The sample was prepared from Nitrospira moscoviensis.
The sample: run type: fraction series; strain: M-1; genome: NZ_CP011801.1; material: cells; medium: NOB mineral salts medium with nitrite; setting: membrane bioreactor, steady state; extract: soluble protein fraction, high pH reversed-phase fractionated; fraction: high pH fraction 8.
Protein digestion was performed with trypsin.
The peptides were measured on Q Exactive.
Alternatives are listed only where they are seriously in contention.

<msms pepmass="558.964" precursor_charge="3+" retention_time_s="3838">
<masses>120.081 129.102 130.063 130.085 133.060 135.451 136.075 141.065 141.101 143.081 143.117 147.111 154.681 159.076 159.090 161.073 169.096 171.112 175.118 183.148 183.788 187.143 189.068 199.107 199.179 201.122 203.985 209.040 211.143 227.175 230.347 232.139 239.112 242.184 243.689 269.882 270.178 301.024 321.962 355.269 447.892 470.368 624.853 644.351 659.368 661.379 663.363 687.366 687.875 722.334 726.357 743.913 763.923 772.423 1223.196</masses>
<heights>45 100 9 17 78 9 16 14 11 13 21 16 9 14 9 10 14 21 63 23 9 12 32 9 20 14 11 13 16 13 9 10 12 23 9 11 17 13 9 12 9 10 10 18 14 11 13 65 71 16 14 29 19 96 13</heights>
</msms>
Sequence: MGLSTEQIRLEIER, 90%
Elemental formula: C70H123N21O24S; Monoisotopic mass: 1673.8771 Da; Explained intensity: 26%; Backbone bonds with an ion: 5 of 13; Taxon: Nitrospira moscoviensis; Neutral mass: 1673.870 Da; Residues the ladder does not order: S4-R9, L10-E13
Matched peaks: a2 (161.07) | y1 (175.12) | b2 (189.07) | y5 (659.37) | y11^2 (687.37) | y12^2 (743.91) | y13^2 (772.42)